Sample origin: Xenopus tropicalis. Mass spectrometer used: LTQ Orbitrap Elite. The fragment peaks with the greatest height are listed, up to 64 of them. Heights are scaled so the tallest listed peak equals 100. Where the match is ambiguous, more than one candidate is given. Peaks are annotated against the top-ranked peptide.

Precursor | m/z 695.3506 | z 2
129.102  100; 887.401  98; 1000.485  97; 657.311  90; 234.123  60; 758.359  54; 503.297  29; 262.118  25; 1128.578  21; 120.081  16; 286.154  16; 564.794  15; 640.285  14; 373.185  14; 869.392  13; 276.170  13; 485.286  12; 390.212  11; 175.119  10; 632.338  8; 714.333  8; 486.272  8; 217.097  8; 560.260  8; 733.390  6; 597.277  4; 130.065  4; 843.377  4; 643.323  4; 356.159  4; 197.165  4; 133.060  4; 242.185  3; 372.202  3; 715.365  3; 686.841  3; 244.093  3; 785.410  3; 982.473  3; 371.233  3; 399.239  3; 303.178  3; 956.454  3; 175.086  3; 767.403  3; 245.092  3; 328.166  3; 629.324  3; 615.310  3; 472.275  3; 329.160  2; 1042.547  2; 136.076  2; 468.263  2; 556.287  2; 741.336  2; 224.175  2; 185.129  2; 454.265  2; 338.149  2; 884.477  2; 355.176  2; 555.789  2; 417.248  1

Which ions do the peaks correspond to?
ion	m/z
immonium F	120.081
y1	175.119
a2	234.123
int. KI	242.185
b2-NH3	245.092
b2	262.118
int. FK	276.170
y2-NH3	286.154
y2	303.178
y5++	329.160
int. KIE	371.233
b3-H2O	372.202
b3-NH3	373.185
b3	390.212
int. KIET	472.275
b4-H2O	485.286
b4-NH3	486.272
b4	503.297
y9-H2O++	555.789
y9-H2O++ isotope	556.287
y4	560.260
y9++	564.794
b5-NH3	615.310
y10-H2O++	629.324
b5	632.338
y5-NH3	640.285
y5	657.311
precursor-NH3++	686.841
b6	733.390
y6-NH3	741.336
y6	758.359
y7-H2O	869.392
y7	887.401
y8-H2O	982.473
y8	1000.485
y9	1128.578

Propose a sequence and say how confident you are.
NFKIETPPC(+57.02)QR
How sure: 99%

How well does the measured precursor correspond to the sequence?
The m/z calculates to 695.3508, so the error is -0.3 ppm.

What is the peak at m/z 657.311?
Peak at m/z 657.311, assigned y5: the last 5 residues (PPCQR), charge 1+.

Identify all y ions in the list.
y1, y2, y4, y5, y6, y7, y8 and y9.

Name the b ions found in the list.
b2, b3, b4, b5 and b6.